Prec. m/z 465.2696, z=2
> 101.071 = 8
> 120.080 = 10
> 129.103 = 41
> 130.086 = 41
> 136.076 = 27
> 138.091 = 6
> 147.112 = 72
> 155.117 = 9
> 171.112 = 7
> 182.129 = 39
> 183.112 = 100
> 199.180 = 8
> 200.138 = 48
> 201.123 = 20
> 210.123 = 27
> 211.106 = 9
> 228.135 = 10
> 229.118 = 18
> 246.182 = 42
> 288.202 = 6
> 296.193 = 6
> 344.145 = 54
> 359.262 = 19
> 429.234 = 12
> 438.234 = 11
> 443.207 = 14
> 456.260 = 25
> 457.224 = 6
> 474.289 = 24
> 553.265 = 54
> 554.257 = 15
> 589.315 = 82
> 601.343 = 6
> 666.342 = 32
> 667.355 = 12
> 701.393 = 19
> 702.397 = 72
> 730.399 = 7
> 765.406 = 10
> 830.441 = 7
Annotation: {"101.07": "a1", "129.10": "y1-H2O", "130.09": "y1-NH3", "147.11": "y1", "200.14": "a2", "201.12": "int(ID-CO)", "210.12": "b2-H2O", "211.11": "b2-NH3", "228.14": "b2", "229.12": "int(ID)", "246.18": "y2", "344.15": "int(IDD)", "359.26": "y3", "438.23": "b4-H2O", "443.21": "int(VIDD)", "456.26": "p-H2O++", "457.22": "int(IDDI)", "474.29": "y4", "553.27": "b5-H2O", "589.32": "y5", "666.34": "b6-H2O", "702.40": "y6", "765.41": "b7-H2O"}
Candidate: QVIDDIVK
How sure: 0.99
Runners-up: -
Mods: none | Elemental formula: C41H72N10O14 | Monoisotopic mass: 928.5229 Da | Precursor mass error: +1.8 ppm | Backbone bonds with an ion: 6 of 7 | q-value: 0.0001 | Protein: ATP synthase subunit delta, chloroplastic (ATPD, Q9SSS9) | Taxon: Arabidopsis thaliana | Measured neutral mass: 928.525 Da

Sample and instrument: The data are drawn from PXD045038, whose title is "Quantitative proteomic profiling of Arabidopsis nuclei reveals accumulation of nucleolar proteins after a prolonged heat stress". The sample material stems from Arabidopsis thaliana. The study asks how heat stress changes the nuclear proteome of Arabidopsis seedlings. Nuclei were isolated from 15-day-old Col-0 seedlings at 22 °C, after 37 °C for 4 h or 24 h, and after 24 h recovery at 22 °C, with three biological replicates each, and analysed by label-free quantification. Sample conditions: strain: Col-0; material: seedling nuclei; time: 15-day-old seedlings; medium: MS medium with 1% sucrose; extract: nuclear protein extract. Digestion was done with trypsin. Spectra from Q Exactive Plus.